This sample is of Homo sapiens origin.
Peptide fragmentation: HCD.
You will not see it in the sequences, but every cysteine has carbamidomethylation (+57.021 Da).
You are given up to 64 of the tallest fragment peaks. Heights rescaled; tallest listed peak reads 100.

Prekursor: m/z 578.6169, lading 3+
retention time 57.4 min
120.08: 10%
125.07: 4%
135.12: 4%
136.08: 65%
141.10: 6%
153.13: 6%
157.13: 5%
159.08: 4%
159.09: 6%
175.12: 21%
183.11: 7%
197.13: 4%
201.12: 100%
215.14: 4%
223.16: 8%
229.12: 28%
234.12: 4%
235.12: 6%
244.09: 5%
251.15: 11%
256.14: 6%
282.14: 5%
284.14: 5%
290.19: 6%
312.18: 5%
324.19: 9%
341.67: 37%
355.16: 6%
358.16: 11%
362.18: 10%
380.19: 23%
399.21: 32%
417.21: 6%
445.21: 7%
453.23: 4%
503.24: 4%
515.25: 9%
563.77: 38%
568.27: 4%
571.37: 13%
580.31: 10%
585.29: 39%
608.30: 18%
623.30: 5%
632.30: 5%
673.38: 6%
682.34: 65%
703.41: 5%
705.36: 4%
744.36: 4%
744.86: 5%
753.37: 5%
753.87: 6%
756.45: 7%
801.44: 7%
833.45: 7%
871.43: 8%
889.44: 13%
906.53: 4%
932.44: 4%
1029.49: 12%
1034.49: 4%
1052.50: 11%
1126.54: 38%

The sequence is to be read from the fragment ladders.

The precursor appears at m/z 578.6169 with charge 3+; its neutral mass is 1732.829 Da.

For the y series, read from the C-terminus and start from water plus a proton (19.018):
y1 175.12: +156.10 = R
y2 312.18: +137.06 = H
y3 399.21: +87.03 = S
y4 585.29: +186.08 = W
y5 682.34: +97.05 = P
y7 932.44: +250.10 = maybe S + Y; order not shown
y8 1029.49: +97.05 = P
y9 1126.54: +97.05 = P
Beyond the last y ion, up to the whole peptide (MH+): 607.30 = an open gap

In the b series, reading runs from the N-terminus and begins at a proton (1.007):
b2 229.12: +228.11 = maybe D + L/I, or E + V, or M + P; order not shown
b3 358.16: +129.04 = E
b5 608.30: +250.14 = maybe H + L/I; order not shown
b6 705.36: +97.06 = P
b8 889.44: +184.08 = maybe P + S; order not shown
b9 1052.50: +163.06 = Y

The complement of y 932.44 lies 87.04 from b 889.44: S

The steps fix [228.11]E[250.14]PPSYPWSHR, where a mass stands for residues that they leave open.

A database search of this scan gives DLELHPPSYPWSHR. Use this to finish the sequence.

DL accounts for the 228.11 gap (calc. 228.111).
LH accounts for the 250.14 gap (calc. 250.143).
The peptide's calculated mass is 1732.832 Da.

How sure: very strong
Fragment ions:
ion	m/z
y1	175.12
y2	312.18
y3	399.21
y4	585.29
y5	682.34
y5^2+	341.67
y7	932.44
y8	1029.49
y8^2+	515.25
y9	1126.54
y9^2+	563.77
y10^2+	632.30
y12^2+	753.37
b2	229.12
b3	358.16
b5	608.30
b6	705.36
b8	889.44
b9	1052.50
y4-18^2+	284.14
y10-18^2+	623.30
y12-18^2+	744.36
b4-18	453.23
b8-18	871.43
b9-18	1034.49
a2	201.12
a5	580.31
internal-LH-28	223.16
internal-HP	235.12
internal-LH	251.15
internal-PPS	282.14
internal-ELH-18	362.18
internal-ELH	380.19
internal-PPSY	445.21
imm Y	136.08
imm W	159.09
y12-18^2+ iso1	744.86
y12^2+ iso1	753.87